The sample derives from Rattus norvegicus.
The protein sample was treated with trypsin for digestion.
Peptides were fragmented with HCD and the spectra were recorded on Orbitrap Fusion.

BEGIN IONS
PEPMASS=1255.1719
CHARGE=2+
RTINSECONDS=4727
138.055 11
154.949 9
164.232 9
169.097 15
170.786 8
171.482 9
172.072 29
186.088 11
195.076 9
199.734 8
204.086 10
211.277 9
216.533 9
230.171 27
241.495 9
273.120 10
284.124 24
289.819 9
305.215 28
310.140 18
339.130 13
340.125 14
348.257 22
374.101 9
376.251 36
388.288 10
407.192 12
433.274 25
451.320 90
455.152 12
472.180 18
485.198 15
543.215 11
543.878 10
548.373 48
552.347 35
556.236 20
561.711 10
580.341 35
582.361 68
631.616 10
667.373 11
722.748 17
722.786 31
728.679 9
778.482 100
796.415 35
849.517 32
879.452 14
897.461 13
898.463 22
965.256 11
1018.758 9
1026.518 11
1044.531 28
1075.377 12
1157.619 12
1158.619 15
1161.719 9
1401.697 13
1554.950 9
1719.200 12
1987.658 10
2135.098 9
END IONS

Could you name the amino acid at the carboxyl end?
That is lysine (K).

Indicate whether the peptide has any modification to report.
Yes, the following: a TMTpro tag on the N-terminus, oxidation on M11 and a TMTpro tag on K17.

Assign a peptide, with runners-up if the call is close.
(tmtpro)-AGFSETFLNEM(ox)IAPVMK(tmtpro), probability 99%

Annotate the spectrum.
  169.097 int(AP)
  305.215 whole tag
  348.257 a1
  376.251 b1
  433.274 b2
  451.320 y1
  552.347 a3
  580.341 b3
  582.361 y2
  667.373 b4
  778.482 y4
  796.415 b5
  849.517 y5
  879.452 b6-H2O
  897.461 b6
  1026.518 b7-H2O
  1044.531 b7
  1157.619 b8
  1158.619 b8 M+1